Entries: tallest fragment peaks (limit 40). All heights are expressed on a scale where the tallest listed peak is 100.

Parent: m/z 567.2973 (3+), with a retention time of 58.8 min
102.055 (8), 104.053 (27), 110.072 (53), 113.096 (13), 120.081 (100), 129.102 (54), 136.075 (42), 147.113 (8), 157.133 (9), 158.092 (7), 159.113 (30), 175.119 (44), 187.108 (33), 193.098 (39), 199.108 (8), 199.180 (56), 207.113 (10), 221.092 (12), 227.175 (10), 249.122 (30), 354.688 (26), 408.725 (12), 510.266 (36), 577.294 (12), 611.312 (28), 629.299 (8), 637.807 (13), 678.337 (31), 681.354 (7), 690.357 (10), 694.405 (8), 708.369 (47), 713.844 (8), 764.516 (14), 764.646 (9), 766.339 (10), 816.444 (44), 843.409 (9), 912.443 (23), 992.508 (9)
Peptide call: IIQAHGGTVDPTFTSR, highly likely
Mods: none; Monoisotopic mass: 1698.8689 Da; Mass error: +0.7 ppm; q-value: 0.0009; From protein: PAX-interacting protein 1 (Paxip1, Q6NZQ4)
Peaks accounted for: 110.072 is Imm-H, 120.081 is Imm-F, 158.092 is y1-NH3, 175.119 is y1, 199.108 is internal-PT, 199.180 is a2, 227.175 is b2, 249.122 is internal-TF, 354.688 is y6²⁺, 510.266 is y4, 611.312 is y5, 629.299 is y12-NH3²⁺, 637.807 is y12²⁺, 690.357 is y6-H2O, 708.369 is y6, 992.508 is b10

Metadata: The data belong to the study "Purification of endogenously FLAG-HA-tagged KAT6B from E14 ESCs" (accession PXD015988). Organism: Mus musculus. Sample details: strain: E14 embryonic stem cells; material: nuclear extract; genotype: endogenous N-terminal FLAG-HA-tagged Kat6b; treatment: FLAG affinity purification, bait KAT6B; extract: anti-FLAG pull-down eluate, in-gel trypsin digest. Enzyme used for proteolysis: trypsin. The peptide ions were fragmented by HCD; the mass spectrometer was Orbitrap Fusion Lumos.